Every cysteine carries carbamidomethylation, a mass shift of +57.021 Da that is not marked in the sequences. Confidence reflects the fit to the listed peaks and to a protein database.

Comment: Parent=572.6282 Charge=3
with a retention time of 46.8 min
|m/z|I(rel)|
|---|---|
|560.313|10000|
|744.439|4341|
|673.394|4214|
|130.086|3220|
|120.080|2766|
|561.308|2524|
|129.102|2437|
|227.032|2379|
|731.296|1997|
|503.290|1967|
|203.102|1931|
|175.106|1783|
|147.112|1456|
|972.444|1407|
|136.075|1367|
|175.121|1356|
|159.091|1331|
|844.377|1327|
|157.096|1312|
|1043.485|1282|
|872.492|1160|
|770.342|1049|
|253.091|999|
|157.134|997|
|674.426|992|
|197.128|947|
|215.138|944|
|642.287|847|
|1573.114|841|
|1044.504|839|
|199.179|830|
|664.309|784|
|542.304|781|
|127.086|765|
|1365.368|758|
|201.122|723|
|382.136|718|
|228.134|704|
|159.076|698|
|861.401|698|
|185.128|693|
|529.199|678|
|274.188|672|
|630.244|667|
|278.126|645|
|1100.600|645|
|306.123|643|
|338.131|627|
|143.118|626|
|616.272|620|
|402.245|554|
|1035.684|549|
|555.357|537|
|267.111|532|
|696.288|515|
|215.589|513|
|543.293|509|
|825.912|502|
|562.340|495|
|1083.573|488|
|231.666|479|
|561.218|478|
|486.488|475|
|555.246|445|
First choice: TTFEHDIQALGTQVR
How sure: 99%
Mods: none | Elemental formula: C74H118N22O25 | Theoretical neutral mass: 1714.8638 Da | Precursor mass error: -0.6 ppm | Explained intensity: 56% | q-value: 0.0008 | Protein's organism: Homo sapiens | Measured neutral mass: 1714.863 Da | Termini: one end was not made by the enzyme | Order not fixed by the main ion series: F3-H5
Fragment ions: 120.080 is imm. F | 157.134 is AL-CO internal | 159.076 is GT internal | 175.106 is a2+ | 175.121 is y1+ | 185.128 is AL internal | 203.102 is b2+ | 228.134 is QV internal | 253.091 is HD internal | 274.188 is y2+ | 382.136 is EHD internal | 402.245 is y3+ | 503.290 is y4+ | 529.199 is FEHD internal | 542.304 is y5-H2O+ | 543.293 is y5-NH3+ | 560.313 is y5+ | 616.272 is b5+ | 673.394 is y6+ | 731.296 is b6+ | 744.439 is y7+ | 844.377 is b7+ | 872.492 is y8+ | 972.444 is b8+ | 1043.485 is b9+ | 1083.573 is y10-NH3+ | 1100.600 is y10+

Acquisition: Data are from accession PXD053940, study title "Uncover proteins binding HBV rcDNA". The sample under study is from Homo sapiens. Recorded for this sample: strain: HepG2-NTCP-K7; material: cell extract; time: 5 min; extract: streptavidin bead pull-down, urea elution. The sample was digested using trypsin. Instrument and fragmentation method: Orbitrap Exploris 480, HCD.